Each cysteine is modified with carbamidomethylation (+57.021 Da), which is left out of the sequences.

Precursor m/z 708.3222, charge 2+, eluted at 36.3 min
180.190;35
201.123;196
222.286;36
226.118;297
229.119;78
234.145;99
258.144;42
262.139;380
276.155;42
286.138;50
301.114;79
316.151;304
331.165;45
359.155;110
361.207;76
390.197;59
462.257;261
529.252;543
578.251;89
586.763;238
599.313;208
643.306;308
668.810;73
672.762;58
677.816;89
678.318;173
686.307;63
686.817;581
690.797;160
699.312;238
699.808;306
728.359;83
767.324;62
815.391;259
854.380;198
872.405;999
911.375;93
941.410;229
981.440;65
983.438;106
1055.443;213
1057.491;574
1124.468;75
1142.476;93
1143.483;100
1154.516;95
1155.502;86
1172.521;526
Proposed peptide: [+43.0058]-SLDGQGSEHTVDK
Reliability: firm, 99%
Also possible: none
Modified residues: carbamylation on the N-terminus
Formula: C56H90N18O25
Mass error: -1.8 ppm
Share of listed intensity explained: 74%
Bonds covered: 10 of 12
Protein match: Carbonic anhydrase 2 (CA2, P00918)
Protein positions: 99-111
Taxon: Homo sapiens
Residues the ladder does not order: G4-Q5, D12-K13
Fragment ions: 201.123 internal-TV; 226.118 b2-H2O; 229.119 internal-LD; 262.139 y2; 286.138 internal-LDG; 301.114 internal-DGQ; 316.151 internal-TVD; 331.165 a3; 359.155 b3; 361.207 y3; 462.257 y4; 529.252 y10(2+); 578.251 y11-NH3(2+); 586.763 y11(2+); 599.313 y5; 643.306 y12(2+); 699.312 prec-H2O(2+); 699.808 prec-NH3(2+); 728.359 y6; 815.391 y7; 872.405 y8; 983.438 y9-NH3; 1055.443 b10; 1057.491 y10; 1154.516 b11; 1155.502 y11-NH3; 1172.521 y11

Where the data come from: This one is from Homo sapiens. Conditions of this sample: run type: fraction series; material: cell lysate tryptic digest; method: 2D SCX-RP UHPLC-MS/MS, long gradients; fraction: SCX 10 mM salt step. The technique used to fragment the peptides was HCD.